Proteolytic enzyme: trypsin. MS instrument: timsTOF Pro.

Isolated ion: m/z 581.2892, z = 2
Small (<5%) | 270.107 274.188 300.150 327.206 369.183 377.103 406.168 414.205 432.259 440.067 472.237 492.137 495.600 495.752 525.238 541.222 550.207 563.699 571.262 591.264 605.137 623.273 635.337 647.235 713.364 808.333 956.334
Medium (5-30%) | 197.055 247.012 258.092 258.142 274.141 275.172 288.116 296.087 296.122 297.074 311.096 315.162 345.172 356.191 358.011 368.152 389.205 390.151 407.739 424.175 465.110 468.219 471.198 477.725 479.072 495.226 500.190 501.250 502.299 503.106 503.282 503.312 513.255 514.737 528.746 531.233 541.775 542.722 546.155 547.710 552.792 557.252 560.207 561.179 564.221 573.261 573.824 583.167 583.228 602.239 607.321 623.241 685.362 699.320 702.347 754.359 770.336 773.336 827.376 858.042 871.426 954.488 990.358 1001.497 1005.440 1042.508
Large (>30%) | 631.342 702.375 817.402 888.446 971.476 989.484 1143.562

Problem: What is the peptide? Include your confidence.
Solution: TATADAELGGQK, 99%

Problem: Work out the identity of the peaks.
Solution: 275.172 (y2 +QK); 502.299 (y5 +LGG); 631.342 (y6 +E); 702.375 (y7 +A); 817.402 (y8 +D); 888.446 (y9 +A); 989.484 (y10 +T); 274.141 (b3 +TAT); 345.172 (b4 +A); 531.233 (b6 +DA); 258.142 (y2-NH3); 315.162 (y3-NH3); 685.362 (y7-NH3); 871.426 (y9-NH3); 971.476 (y10-H2O); 1042.508 (y11-H2O); 270.107 (internal TAD-H2O); 288.116 (internal TAD); 356.191 (internal LGGQ)

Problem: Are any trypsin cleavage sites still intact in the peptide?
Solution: No missed sites.

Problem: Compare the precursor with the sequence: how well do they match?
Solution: From the calculated m/z, 581.2909, an error of -3.0 ppm follows.